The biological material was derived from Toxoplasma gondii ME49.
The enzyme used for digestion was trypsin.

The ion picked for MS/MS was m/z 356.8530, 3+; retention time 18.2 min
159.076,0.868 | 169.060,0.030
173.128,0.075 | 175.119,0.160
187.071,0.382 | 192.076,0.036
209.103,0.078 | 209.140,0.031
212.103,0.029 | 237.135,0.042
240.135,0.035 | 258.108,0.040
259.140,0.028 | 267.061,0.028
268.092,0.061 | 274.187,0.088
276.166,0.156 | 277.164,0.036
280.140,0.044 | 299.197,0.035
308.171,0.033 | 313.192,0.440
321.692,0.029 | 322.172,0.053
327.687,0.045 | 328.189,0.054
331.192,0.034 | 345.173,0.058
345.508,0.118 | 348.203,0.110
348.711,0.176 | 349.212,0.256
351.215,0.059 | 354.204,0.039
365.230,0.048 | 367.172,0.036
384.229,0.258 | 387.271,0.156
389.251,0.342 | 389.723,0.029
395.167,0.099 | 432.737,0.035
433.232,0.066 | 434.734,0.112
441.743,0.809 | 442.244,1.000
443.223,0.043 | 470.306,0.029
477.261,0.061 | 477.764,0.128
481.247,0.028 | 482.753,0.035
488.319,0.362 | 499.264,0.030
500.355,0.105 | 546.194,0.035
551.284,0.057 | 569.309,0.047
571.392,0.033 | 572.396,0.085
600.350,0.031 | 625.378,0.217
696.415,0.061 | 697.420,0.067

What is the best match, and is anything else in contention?
DADAAHVLTR (high)

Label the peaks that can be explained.
a2 = 159.076, y8 2+ = 441.743, y5 2+ = 313.192, b2 = 187.071, y4 = 488.319, y3 = 389.251, y7 2+ = 384.229, y5 = 625.378, y6 2+ = 348.711, y1 = 175.119, y2 = 276.166, int DAAH = 395.167, int AH = 209.103, y8-NH3 2+ = 433.232, y9 2+ = 477.261, y6 = 696.415, int AAH = 280.140, int HV = 237.135, int ADA = 258.108, y8-H2O 2+ = 432.737, int AHV = 308.171, int HV-CO = 209.140, b2-H2O = 169.060, y4-H2O = 470.306, y2-NH3 = 259.140
Likely interfering peptide: KVHMAIIVR, charge 3, m/z 356.22; its peaks: y2 = 274.187, b3 = 365.230, y3 = 387.271, y4 = 500.355, y5 = 571.392